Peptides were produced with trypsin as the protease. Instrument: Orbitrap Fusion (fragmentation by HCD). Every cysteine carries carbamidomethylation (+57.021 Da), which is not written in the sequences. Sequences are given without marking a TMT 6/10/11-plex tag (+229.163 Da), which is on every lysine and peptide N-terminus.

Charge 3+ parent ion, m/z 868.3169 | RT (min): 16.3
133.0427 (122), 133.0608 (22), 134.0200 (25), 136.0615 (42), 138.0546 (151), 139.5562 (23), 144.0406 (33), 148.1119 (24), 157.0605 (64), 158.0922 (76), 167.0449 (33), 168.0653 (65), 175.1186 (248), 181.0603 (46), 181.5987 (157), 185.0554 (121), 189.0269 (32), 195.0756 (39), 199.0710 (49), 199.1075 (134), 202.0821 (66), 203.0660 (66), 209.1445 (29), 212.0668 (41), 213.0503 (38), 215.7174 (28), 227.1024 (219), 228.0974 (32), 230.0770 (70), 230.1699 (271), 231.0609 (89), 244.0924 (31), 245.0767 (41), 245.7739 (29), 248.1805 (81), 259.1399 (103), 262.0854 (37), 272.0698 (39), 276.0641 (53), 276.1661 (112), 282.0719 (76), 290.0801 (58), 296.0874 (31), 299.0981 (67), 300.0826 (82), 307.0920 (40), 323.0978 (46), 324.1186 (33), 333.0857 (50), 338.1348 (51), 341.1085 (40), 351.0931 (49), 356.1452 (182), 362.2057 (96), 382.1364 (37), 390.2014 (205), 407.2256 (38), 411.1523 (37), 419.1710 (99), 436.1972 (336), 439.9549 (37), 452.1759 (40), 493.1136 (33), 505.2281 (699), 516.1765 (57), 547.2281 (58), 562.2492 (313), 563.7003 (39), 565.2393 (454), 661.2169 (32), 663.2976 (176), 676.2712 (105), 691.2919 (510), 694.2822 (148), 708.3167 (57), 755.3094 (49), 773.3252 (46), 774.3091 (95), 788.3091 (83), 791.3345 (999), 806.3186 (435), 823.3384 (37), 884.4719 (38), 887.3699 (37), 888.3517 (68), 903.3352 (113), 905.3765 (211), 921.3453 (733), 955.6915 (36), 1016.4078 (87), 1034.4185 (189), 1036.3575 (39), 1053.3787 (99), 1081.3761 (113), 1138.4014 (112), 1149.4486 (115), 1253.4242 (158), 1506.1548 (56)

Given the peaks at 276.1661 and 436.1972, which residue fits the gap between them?
The residue matching the gap of 160.0311 is cysteine (C) with carbamidomethylation, residue mass 160.0306.

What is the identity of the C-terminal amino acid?
Arginine, R.

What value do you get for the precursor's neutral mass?
It is 2601.929 Da, since (m/z − 1.00728) × 3 gives that value.

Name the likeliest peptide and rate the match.
1. CDGEDDCGDNSDENPEECTR, probability 99%

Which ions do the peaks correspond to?
133.0427 = imm. C(cam); 158.0922 = y1-NH3; 175.1186 = y1; 185.0554 = int(SD-H2O); 199.1075 = int(PE-CO); 202.0821 = int(NS); 203.0660 = int(SD); 227.1024 = int(PE); 230.0770 = int(DN); 230.1699 = tag ion; 231.0609 = int(DD); 244.0924 = int(EN); 245.0767 = int(ED); 259.1399 = y2-NH3; 262.0854 = int(CT); 272.0698 = int(EC-H2O); 276.0641 = int(DC); 276.1661 = y2; 290.0801 = int(EC); 333.0857 = int(DCG); 338.1348 = int(PEE-H2O); 356.1452 = int(PEE); 362.2057 = a1; 390.2014 = b1; 419.1710 = y3-NH3; 436.1972 = y3; 505.2281 = b2; 516.1765 = int(PEEC); 547.2281 = y4-H2O; 562.2492 = b3; 565.2393 = y4; 663.2976 = a4; 676.2712 = y5-H2O; 691.2919 = b4; 694.2822 = y5; 773.3252 = y6-H2O; 774.3091 = y6-NH3; 788.3091 = b5-H2O; 791.3345 = y6; 806.3186 = b5; 887.3699 = y7-H2O; 888.3517 = y7-NH3; 903.3352 = b6-H2O; 905.3765 = y7; 921.3453 = b6; 1016.4078 = y8-H2O; 1034.4185 = y8; 1053.3787 = a7; 1081.3761 = b7; 1138.4014 = b8; 1149.4486 = y9; 1253.4242 = b9

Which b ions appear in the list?
b1, b2, b3, b4, b5, b6, b7, b8 and b9.